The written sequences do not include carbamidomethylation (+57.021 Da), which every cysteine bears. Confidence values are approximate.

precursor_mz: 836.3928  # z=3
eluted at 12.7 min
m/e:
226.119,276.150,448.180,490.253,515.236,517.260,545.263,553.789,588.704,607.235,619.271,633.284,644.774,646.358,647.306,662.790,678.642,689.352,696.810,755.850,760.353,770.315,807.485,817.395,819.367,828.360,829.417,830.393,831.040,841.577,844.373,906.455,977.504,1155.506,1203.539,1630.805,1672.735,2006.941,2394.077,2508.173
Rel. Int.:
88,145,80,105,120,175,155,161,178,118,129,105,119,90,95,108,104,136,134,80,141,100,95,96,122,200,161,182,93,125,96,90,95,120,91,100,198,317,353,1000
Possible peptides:
  IDGNTGGEDRDASIEAFNKPGSEK - very likely
Chemical formula: C103H163N31O42 | Precursor error: -0.2 ppm | Backbone bonds with an ion: 7 of 23
Assignments: y5 at 517.26 | y10-NH3 2+ at 545.26 | b13 2+ at 644.77 | y13 2+ at 689.35 | y22 3+ at 760.35 | precursor-H2O 3+ at 830.39 | y9 at 977.50 | y15-H2O at 1630.81 | y19 at 2006.94 | y23 at 2394.08

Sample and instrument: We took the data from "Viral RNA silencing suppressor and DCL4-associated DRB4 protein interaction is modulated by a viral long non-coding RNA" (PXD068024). Derived from Nicotiana benthamiana. Agroinfiltrated leaves; biotin 200 µM for 6 h; RIPA lysis, desalting, streptavidin bead enrichment, on-bead trypsin digestion; nanoElute 2 with timsTOF Pro 2, DDA. Anti-Flag immunoprecipitation runs on Q Exactive Plus. The sample: material: leaf; treatment: TurboID-EYFP-p14 (bait); extract: streptavidin enrichment of biotinylated proteins; dose: 200 µM biotin; time: 40 h post-infiltration plus 6 h biotin; method: timsTOF Pro 2, DDA. The proteins were cleaved with trypsin.